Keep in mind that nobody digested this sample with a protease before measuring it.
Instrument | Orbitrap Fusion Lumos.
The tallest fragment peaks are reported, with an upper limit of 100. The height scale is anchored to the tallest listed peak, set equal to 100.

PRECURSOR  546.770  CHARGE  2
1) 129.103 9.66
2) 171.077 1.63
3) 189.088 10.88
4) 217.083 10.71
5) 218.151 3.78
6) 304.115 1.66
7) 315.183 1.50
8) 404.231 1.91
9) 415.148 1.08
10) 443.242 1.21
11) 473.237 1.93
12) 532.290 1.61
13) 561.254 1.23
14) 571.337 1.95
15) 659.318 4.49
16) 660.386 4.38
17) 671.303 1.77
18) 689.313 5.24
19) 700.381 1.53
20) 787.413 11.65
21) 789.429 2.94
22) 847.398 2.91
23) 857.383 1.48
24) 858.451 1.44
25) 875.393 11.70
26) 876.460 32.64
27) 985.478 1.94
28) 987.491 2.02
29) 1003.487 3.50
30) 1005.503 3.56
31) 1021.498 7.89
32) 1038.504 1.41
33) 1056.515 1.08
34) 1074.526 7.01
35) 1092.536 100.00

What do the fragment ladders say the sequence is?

The neutral mass of the precursor (m/z 546.770, 2+) is 1091.525 Da.

y ladder as read from the C-terminus, with water plus a proton (19.018) as the base:
y2 218.151: +199.133 = perhaps A + K (order unknown)
y3 404.231: +186.080 = W
y4 532.290: +128.059 = Q
y5 660.386: +128.096 = K
y6 789.429: +129.043 = E
y7 876.460: +87.031 = S
y8 1005.503: +129.043 = E
Last y ion to whole peptide (MH+): 87.03 = S

b-ion ladder, read starting at the N-terminus, from a single proton (1.007):
b2 217.083: +216.076 = perhaps C + L/I, or D + T, or E + S (order unknown)
b3 304.115: +87.032 = S
b5 561.254: +257.139 = perhaps E + K, or R + T (order unknown)
b6 689.313: +128.059 = Q
b7 875.393: +186.080 = W
b8 1003.487: +128.094 = K
Gap from the last b ion to MH+ - H2O: 71.04 = A

Match: SESEKQWKA, calculated mass 1091.525 Da.

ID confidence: 0.99
Fragment matches:
ion	m/z
a2	189.088
b2	217.083
y2	218.151
b3	304.115
internal WK	315.183
y3	404.231
b4-H2O	415.148
internal KQW	443.242
internal SEKQ	473.237
y4	532.290
b5	561.254
internal KQWK	571.337
y5	660.386
b6-H2O	671.303
b6	689.313
y6	789.429
a7	847.398
b7-H2O	857.383
y7-H2O	858.451
b7	875.393
y7	876.460
b8-H2O	985.478
y8-H2O	987.491
b8	1003.487
y8	1005.503
precursor	1092.536